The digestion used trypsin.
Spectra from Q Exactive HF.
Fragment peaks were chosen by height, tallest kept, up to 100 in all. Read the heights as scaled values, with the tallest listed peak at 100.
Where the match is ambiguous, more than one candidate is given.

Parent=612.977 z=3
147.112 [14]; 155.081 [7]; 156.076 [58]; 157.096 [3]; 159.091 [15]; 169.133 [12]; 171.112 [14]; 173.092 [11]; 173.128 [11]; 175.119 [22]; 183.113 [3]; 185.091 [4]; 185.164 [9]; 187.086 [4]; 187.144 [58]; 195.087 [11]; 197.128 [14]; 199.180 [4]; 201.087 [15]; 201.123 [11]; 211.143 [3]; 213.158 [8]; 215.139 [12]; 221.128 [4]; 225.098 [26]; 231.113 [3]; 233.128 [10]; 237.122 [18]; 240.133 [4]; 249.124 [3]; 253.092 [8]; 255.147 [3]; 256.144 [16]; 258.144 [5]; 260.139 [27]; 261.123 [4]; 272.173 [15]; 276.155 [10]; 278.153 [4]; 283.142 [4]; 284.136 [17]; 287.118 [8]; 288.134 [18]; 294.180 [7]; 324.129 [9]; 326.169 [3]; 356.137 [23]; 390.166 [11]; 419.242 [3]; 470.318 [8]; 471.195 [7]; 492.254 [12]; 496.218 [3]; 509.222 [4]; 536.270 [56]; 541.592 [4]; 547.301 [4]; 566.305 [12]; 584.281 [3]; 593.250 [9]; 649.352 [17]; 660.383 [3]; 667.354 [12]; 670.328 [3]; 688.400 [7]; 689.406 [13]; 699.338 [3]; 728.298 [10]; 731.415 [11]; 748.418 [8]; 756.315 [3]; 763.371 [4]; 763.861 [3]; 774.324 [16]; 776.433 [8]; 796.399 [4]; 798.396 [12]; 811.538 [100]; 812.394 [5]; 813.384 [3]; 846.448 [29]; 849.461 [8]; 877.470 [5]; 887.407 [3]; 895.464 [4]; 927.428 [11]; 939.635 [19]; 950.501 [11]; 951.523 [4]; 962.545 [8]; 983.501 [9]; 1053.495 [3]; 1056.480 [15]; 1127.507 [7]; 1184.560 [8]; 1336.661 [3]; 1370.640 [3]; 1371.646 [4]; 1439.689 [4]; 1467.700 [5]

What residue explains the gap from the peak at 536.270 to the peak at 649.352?
Peak-to-peak difference 113.082; matches leucine or isoleucine (L/I), residue mass 113.084.

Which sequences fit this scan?
SHMPGTYLTTVIPYEK
Confidence: 99%

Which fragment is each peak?
147.112 y1
225.098 b2
258.144 y2-H2O
276.155 y2
356.137 b3
536.270 y4
593.250 b6-H2O
649.352 y5
748.418 y6
756.315 b7-H2O
774.324 b7
798.396 y14-NH3^2+
849.461 y7
887.407 b8